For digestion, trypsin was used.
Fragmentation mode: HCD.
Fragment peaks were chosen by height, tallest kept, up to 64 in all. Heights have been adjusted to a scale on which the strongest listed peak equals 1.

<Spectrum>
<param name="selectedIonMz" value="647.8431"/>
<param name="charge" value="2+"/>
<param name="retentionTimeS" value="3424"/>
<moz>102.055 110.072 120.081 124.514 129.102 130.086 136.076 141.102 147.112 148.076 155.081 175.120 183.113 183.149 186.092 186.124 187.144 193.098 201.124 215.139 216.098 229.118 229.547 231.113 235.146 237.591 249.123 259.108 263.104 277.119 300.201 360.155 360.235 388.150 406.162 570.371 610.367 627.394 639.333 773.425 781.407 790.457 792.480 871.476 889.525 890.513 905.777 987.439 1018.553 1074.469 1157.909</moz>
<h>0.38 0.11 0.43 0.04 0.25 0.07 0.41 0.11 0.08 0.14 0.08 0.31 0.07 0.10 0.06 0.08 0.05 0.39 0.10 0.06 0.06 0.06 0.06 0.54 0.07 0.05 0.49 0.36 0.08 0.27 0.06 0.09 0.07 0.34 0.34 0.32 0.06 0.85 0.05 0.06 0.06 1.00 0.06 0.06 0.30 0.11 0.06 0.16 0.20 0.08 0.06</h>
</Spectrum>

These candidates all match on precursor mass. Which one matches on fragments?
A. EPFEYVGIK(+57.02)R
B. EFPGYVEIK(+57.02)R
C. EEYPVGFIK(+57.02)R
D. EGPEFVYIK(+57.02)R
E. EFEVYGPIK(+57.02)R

Selected: E, EFEVYGPIK(+57.02)R.

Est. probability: 90%
Ion assignments: y1 +R 175.120 | y2 +K(+57.02) 360.235 | y4 +PI 570.371 | y5 +G 627.394 | y6 +Y 790.457 | y7 +V 889.525 | b2 +EF 277.119 | b3 +E 406.162 | y5-NH3 610.367 | y6-NH3 773.425 | b2-H2O 259.108 | b3-H2O 388.150 | a1 102.055 | a2 249.123 | parent-NH3(2+) 639.333 | int. GP 155.081 | int. EV-CO 201.124 | int. EV 229.118 | immonium F 120.081 | immonium Y 136.076